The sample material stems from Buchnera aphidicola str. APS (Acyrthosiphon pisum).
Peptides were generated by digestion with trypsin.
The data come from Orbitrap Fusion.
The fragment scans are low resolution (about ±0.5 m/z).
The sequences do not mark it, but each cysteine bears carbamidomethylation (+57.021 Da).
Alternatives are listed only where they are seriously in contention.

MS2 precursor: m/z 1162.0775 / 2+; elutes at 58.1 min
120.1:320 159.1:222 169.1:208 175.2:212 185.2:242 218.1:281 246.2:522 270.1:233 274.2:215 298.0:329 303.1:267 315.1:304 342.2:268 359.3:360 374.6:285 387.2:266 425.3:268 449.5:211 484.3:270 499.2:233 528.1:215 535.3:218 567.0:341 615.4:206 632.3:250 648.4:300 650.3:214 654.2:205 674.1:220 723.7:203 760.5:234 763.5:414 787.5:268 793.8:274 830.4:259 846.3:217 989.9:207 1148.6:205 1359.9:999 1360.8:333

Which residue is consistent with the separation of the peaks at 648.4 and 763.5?
The residue matching the gap of 115.1 is aspartate (D), residue mass 115.0.

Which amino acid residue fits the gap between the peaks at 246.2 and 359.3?
The spacing of 113.1 matches leucine or isoleucine (L/I), whose residue mass is 113.1.

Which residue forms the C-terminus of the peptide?
Lysine [K].

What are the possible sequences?
NMIGSFWQPSSVIIDIDCLK 0.99

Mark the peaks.
535.3 -> y4, 648.4 -> y5, 763.5 -> y6, 1359.9 -> y12, 246.2 -> b2, 359.3 -> b3, 650.3 -> b6, 1148.6 -> b10, 342.2 -> b3-NH3, 218.1 -> a2, 632.3 -> y11(2+) or b6-H2O, 120.1 -> Imm-F, 159.1 -> Imm-W, 1360.8 -> y12 isotope

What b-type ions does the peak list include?
b2, b3, b6 and b10.

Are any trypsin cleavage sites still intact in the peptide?
None present.